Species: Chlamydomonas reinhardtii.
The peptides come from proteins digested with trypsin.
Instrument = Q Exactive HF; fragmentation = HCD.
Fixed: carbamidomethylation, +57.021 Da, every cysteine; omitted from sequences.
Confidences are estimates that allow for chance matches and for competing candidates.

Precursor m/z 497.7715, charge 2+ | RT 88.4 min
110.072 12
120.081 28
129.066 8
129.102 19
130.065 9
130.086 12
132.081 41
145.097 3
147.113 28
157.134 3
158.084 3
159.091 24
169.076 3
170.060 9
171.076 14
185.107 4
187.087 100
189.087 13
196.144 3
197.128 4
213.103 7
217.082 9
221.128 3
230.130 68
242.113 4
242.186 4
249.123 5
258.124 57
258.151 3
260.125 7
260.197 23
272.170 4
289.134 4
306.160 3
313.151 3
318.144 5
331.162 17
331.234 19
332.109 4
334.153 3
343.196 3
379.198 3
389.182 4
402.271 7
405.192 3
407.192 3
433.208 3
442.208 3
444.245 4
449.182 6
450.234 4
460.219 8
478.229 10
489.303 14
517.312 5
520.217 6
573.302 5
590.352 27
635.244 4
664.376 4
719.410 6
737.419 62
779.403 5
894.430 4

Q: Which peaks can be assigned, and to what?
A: a2 at 230.130, y7 at 737.419, b2 at 258.124, Imm-F at 120.081, y1 at 147.113, y6 at 590.352, Imm-W at 159.091, y2 at 260.197, y1-H2O at 129.102, y3 at 331.234, internal TSAA at 331.162, internal TS-H2O at 171.076, y5 at 489.303, internal TS at 189.087, y1-NH3 at 130.086, y4 at 402.271, internal TSA at 260.125, y7-H2O at 719.410, internal FT at 249.123, internal TSA-H2O at 242.113, y2-H2O at 242.186, b3 at 405.192, internal WF-CO at 306.160, internal WF at 334.153, internal FTSA at 407.192, internal SAAL at 343.196, internal FT-CO at 221.128

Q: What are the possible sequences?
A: {"AWFTSAALK": "near certain, 99%"}